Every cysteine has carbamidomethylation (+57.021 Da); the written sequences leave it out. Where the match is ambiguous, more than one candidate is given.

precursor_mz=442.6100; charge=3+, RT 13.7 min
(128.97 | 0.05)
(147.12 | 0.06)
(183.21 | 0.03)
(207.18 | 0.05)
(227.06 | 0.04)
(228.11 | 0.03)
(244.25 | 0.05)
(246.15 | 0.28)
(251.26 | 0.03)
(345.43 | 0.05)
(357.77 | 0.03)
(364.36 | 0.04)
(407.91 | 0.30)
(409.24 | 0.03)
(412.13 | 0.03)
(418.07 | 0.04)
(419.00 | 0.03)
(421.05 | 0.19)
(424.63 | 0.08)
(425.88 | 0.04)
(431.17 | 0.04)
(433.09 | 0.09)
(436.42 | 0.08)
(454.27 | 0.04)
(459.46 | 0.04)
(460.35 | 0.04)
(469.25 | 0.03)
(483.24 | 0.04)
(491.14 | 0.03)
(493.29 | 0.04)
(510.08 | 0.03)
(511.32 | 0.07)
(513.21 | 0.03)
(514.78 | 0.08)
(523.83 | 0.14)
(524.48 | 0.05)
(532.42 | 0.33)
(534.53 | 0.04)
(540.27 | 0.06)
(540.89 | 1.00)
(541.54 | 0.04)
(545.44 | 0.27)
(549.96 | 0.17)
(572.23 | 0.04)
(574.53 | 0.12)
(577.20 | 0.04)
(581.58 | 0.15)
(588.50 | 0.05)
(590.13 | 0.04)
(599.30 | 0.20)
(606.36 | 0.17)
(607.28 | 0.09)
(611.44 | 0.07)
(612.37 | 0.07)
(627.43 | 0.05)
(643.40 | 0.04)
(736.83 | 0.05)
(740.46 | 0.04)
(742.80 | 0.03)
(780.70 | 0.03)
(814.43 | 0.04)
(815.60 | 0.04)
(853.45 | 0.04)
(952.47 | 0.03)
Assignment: KVIISAPAKGDVK (99%)
Modified residues: none
Precursor error: +0.3 ppm
Explained intensity: 37%
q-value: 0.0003
Organism: Acetobacterium wieringae
Residues the ladder does not order: S5-A6, P7-K9
Ion assignments: 147.12: y1, 246.15: y2, 357.77: y7²⁺, 418.07: y4, 454.27: b4, 483.24: b10²⁺, 493.29: y10²⁺, 540.89: b11²⁺, 549.96: y11²⁺, 581.58: b12-H2O²⁺, 599.30: y12²⁺, 612.37: b6

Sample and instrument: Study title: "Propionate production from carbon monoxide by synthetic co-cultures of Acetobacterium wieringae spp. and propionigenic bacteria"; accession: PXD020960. Species in the dataset: Acetobacterium wieringae and Anaerotignum neopropionicum DSM 3847. Recorded for this sample: strain: Acetobacterium wieringae strain JM + Anaerotignum neopropionicum DSM 3847; material: cell pellet; treatment: carbon monoxide with 20 mM acetate; medium: basal medium with 1 mM formate, 0.1 g/L yeast extract, 20 mM acetate, CO/N2/CO2 (50:30:20) headspace; time: day 4; extract: SDS lysate, in-gel trypsin digest; fraction: gel slice 1. The digest was prepared with trypsin. Acquired on LTQ Orbitrap with CID. Fragments were measured at unit resolution, so match them within 0.5 m/z.